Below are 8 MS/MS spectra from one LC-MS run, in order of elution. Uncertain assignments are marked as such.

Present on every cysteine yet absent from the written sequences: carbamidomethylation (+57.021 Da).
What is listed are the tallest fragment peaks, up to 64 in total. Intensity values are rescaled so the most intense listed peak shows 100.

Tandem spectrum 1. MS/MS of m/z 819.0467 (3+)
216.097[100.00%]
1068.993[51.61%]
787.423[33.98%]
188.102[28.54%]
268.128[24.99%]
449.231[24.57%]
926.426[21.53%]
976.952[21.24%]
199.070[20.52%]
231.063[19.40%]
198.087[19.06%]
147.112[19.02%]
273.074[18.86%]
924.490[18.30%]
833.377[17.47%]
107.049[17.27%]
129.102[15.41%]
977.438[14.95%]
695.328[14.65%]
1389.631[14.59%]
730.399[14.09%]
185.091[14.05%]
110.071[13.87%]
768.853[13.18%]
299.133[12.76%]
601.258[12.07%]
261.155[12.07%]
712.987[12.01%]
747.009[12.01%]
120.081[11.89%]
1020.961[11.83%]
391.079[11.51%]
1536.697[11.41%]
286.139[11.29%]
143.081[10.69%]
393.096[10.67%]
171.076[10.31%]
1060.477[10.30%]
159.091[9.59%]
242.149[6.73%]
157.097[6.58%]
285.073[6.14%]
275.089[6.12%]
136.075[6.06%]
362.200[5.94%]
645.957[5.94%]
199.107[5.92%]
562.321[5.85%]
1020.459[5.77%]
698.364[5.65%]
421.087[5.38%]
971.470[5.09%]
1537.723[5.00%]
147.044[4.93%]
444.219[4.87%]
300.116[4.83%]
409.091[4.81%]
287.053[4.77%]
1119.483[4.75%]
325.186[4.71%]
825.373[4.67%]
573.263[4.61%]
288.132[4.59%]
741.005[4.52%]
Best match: NTTPSTWEFSACFHGPALSTNK as its M+2 isotope (almost certain)
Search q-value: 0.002
Order not fixed by the main ion series: N1-T2, S10-F13, P16-A17
Interpreted peaks: [(147.112, "y1+ +K"), (261.155, "y2+ +N"), (362.200, "y3+ +T"), (449.231, "y4+ +S"), (562.321, "y5+ +L"), (730.399, "y7+ +PA"), (787.423, "y8+ +G"), (924.490, "y9+ +H"), (1389.631, "y13+"), (695.328, "y13++"), (1536.697, "y14+ +F"), (768.853, "y14++"), (833.377, "y15++ +E"), (926.426, "y16++ +W"), (976.952, "y17++ +T"), (1020.459, "y18++ +S"), (1068.993, "y19++ +P"), (216.097, "b2+ +NT"), (129.102, "y1-H2O+"), (1060.477, "y19-NH3++"), (198.087, "b2-H2O+"), (199.070, "b2-NH3+"), (299.133, "b3-H2O+"), (300.116, "b3-NH3+"), (188.102, "a2+"), (157.097, "int. PS-CO"), (185.091, "int. PS"), (199.107, "int. TP"), (268.128, "int. TPS-H2O"), (286.139, "int. TPS"), (288.132, "int. TW"), (601.258, "int. PSTWE"), (110.071, "H immonium"), (120.081, "F immonium"), (159.091, "W immonium"), (1020.961, "y18++ isotope")]

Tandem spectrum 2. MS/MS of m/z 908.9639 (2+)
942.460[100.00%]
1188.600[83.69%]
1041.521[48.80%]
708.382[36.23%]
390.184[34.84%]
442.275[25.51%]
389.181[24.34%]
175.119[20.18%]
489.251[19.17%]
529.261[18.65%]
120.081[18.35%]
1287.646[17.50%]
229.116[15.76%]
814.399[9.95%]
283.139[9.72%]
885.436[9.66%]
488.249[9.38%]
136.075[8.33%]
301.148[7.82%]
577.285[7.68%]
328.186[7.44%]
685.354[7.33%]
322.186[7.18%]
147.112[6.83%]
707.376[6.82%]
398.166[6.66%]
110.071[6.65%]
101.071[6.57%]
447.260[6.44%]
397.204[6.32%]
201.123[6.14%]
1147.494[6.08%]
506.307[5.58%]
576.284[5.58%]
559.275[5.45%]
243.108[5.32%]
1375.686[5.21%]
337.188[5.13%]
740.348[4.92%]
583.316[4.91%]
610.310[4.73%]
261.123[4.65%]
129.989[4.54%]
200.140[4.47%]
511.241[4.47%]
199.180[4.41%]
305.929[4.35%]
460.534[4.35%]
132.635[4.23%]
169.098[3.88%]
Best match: LDVNSVFVGAENEPAVR as its M+1 isotope (almost certain)
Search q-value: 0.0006
Order not fixed by the main ion series: L1-D2, N4-S5, N12-E13, P14-V16
Interpreted peaks: [(175.119, "y1+ +R"), (442.275, "y4+ +PAV"), (685.354, "y6+ +NE"), (814.399, "y7+ +E"), (885.436, "y8+ +A"), (942.460, "y9+ +G"), (1041.521, "y10+ +V"), (1188.600, "y11+ +F"), (1287.646, "y12+ +V"), (229.116, "b2+ +LD"), (328.186, "b3+ +V"), (529.261, "b5+ +NS"), (511.241, "b5-H2O+"), (610.310, "b6-H2O+"), (201.123, "a2+"), (169.098, "int. PA"), (283.139, "int. VNS-H2O"), (301.148, "int. VNS"), (397.204, "int. EPAV"), (120.081, "F immonium")]

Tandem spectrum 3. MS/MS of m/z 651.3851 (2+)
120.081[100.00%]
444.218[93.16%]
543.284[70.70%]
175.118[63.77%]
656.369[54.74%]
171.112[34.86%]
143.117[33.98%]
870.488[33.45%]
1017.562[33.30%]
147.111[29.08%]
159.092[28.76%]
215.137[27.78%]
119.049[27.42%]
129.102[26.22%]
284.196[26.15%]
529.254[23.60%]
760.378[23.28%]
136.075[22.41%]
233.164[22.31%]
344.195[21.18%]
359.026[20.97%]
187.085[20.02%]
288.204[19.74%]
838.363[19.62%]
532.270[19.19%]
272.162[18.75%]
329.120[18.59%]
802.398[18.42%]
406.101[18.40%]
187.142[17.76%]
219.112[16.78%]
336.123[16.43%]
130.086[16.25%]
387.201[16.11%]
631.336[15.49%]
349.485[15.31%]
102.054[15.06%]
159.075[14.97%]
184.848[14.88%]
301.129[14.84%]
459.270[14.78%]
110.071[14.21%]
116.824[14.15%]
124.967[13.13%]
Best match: AVIFTLIVGPDR as its M+1 isotope (almost certain)
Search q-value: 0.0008
Order not fixed by the main ion series: A1-V2, T5-L6, P10-D11
Interpreted peaks: [(175.118, "y1+ +R"), (387.201, "y3+ +PD"), (444.218, "y4+ +G"), (543.284, "y5+ +V"), (656.369, "y6+ +I"), (870.488, "y8+ +TL"), (1017.562, "y9+ +F"), (171.112, "b2+ +AV"), (284.196, "b3+ +I"), (143.117, "a2+"), (187.142, "int. TL-CO"), (215.137, "int. TL"), (120.081, "F immonium")]

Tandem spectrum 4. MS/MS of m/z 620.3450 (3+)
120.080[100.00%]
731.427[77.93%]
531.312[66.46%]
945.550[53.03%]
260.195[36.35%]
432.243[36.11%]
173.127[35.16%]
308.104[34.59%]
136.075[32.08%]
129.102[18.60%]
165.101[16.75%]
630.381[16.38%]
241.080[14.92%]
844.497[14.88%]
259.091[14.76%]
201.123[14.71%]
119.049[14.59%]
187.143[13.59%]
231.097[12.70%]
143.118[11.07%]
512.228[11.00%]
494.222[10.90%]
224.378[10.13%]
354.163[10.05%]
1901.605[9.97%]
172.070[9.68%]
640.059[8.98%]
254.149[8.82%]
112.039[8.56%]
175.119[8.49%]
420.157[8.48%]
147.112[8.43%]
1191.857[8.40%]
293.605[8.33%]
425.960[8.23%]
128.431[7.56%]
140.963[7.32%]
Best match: EELGTVNGLTITVVGDLK as its M+1 isotope (almost certain)
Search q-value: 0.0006
Order not fixed by the main ion series: L3-L9, G15-D16
Interpreted peaks: [(147.112, "y1+ +K"), (260.195, "y2+ +L"), (432.243, "y4+ +GD"), (531.312, "y5+ +V"), (630.381, "y6+ +V"), (731.427, "y7+ +T"), (844.497, "y8+ +I"), (945.550, "y9+ +T"), (259.091, "b2+ +EE"), (129.102, "y1-H2O+"), (241.080, "b2-H2O+"), (354.163, "b3-H2O+"), (512.228, "b5-H2O+"), (231.097, "a2+"), (172.070, "int. NG"), (173.127, "int. TV-CO"), (201.123, "int. TV")]

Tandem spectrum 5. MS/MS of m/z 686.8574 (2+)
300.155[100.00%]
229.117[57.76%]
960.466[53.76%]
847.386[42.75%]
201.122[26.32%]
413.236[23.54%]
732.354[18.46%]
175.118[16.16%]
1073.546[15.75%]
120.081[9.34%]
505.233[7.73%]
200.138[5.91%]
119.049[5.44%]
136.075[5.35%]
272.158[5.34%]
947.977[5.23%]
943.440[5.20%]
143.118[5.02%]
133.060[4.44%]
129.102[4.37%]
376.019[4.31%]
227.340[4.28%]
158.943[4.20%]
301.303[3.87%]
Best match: [+27.9949]-SIALLDNLNSER (more likely than not); else S[+27.9949]IALLDNLNSER (less likely)
The fragments leave the site open.
Interpreted peaks, assuming the first: [(175.118, "y1+ +R"), (505.233, "y4+ +NSE"), (732.354, "y6+ +NL"), (847.386, "y7+ +D"), (960.466, "y8+ +L"), (1073.546, "y9+ +L"), (229.117, "b2+ +[+27.9949]-SI"), (300.155, "b3+ +A"), (413.236, "b4+ +L"), (943.440, "y8-NH3+"), (201.122, "a2+"), (272.158, "a3+")]

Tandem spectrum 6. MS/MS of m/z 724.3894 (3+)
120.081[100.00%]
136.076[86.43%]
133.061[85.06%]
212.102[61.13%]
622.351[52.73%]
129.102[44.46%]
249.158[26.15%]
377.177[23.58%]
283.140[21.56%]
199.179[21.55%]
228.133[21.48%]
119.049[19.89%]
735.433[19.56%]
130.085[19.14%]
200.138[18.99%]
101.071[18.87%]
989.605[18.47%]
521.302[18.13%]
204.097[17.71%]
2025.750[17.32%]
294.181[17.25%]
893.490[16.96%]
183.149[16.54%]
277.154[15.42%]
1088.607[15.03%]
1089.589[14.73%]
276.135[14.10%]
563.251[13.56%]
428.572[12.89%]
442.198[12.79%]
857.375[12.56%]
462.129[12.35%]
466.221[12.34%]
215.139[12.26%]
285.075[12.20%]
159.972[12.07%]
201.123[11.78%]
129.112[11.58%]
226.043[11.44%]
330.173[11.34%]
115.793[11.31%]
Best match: YLFQTTQISPNAALTLNFK as its M+1 isotope (highly likely)
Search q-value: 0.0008
Order not fixed by the main ion series: Y1-L2, F3-S9, P10-A13, L16-N17, F18-K19
Interpreted peaks: [(294.181, "y2+ +FK"), (521.302, "y4+ +LN"), (622.351, "y5+ +T"), (735.433, "y6+ +L"), (1088.607, "y10+"), (277.154, "b2+ +YL"), (129.102, "y1-H2O+"), (130.085, "y1-NH3+"), (249.158, "a2+"), (283.140, "int. PNA"), (377.177, "int. FQT"), (101.071, "Q immonium"), (120.081, "F immonium"), (136.076, "Y immonium")]

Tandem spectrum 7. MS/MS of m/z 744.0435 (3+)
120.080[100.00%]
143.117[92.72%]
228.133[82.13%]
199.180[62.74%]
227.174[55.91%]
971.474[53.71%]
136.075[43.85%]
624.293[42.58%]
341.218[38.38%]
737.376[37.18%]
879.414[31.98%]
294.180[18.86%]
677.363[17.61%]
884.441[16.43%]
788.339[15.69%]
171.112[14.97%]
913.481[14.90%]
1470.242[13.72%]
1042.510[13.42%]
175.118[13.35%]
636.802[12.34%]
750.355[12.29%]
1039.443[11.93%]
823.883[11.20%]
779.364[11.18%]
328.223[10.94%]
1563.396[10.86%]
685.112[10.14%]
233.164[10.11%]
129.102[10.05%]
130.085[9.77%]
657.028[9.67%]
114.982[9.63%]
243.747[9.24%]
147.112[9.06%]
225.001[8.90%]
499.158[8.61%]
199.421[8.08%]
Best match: IITPPLSYDDAASFIQSDFK as its M+2 isotope (highly likely)
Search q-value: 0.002
Order not fixed by the main ion series: P4-A11, Q16-D18
Interpreted peaks: [(147.112, "y1+ +K"), (294.180, "y2+ +F"), (624.293, "y5+ +QSD"), (737.376, "y6+ +I"), (884.441, "y7+ +F"), (971.474, "y8+ +S"), (1042.510, "y9+ +A"), (227.174, "b2+ +II"), (328.223, "b3+ +T"), (129.102, "y1-H2O+"), (130.085, "y1-NH3+"), (788.339, "y14-H2O++"), (199.180, "a2+"), (120.080, "F immonium"), (136.075, "Y immonium")]

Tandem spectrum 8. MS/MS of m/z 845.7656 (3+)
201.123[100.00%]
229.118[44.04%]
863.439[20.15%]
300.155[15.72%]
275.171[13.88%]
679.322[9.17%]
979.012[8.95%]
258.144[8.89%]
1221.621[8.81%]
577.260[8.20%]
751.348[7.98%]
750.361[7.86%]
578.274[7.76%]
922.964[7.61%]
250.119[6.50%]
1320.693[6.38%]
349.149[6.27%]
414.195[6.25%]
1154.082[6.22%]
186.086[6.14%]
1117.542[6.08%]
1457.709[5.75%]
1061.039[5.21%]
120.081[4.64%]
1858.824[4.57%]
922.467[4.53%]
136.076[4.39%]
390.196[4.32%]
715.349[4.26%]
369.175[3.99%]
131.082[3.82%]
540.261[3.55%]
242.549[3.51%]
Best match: DIANYISDIAHVSSAILATTSDQK as its M+2 isotope (almost certain)
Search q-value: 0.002
Order not fixed by the main ion series: D1-I2, S7-H11, S13-I16, T20-S21, Q23-K24
Interpreted peaks: [(275.171, "y2+ +QK"), (390.196, "y3+ +D"), (578.274, "y5+ +TS"), (679.322, "y6+ +T"), (750.361, "y7+ +A"), (863.439, "y8+ +L"), (1221.621, "y12+"), (1320.693, "y13+ +V"), (922.467, "y18++"), (979.012, "y19++ +I"), (229.118, "b2+ +DI"), (300.155, "b3+ +A"), (414.195, "b4+ +N"), (577.260, "b5+ +Y"), (258.144, "y2-NH3+"), (201.123, "a2+"), (186.086, "int. AN"), (349.149, "int. ANY"), (136.076, "Y immonium"), (922.964, "y18++ isotope")]

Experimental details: The study's record names Dictyostelium discoideum and Salmonella enterica subsp. enterica serovar Typhimurium str. 14028S. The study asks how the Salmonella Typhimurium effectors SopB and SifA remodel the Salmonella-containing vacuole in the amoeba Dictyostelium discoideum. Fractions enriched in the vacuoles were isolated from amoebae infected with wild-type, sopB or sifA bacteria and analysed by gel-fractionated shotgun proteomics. Sample details: fraction: gel slice 2. Protease for the digest: trypsin. The instrument was Q Exactive, and the fragmentation method was HCD.